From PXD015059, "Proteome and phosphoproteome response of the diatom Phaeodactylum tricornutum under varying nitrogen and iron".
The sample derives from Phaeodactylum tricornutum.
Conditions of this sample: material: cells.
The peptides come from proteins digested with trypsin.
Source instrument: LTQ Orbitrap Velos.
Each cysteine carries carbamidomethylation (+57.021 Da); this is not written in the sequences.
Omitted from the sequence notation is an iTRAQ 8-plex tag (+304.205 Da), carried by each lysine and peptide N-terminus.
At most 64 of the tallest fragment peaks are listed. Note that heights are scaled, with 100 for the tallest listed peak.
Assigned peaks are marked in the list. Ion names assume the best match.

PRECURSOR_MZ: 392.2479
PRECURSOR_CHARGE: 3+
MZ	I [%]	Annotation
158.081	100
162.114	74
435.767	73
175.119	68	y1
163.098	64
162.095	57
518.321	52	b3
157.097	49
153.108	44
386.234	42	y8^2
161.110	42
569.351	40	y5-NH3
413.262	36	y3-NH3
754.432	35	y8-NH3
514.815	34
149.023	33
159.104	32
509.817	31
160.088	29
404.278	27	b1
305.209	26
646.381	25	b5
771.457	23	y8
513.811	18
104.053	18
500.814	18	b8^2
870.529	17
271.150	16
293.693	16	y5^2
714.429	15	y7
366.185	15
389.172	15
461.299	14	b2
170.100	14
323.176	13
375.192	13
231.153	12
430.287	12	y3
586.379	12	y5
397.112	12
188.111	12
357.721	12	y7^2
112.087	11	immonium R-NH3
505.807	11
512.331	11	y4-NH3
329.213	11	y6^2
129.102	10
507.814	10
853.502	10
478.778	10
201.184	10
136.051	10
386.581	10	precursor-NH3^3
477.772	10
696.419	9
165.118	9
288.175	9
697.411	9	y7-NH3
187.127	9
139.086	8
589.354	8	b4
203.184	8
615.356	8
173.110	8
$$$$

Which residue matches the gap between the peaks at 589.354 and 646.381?
A residue mass of 57.021, that of glycine (G), matches the observed gap of 57.027.

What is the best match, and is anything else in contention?
VGGAGVVRR [confident]

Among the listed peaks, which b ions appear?
b1, b2, b3, b4, b5 and b8.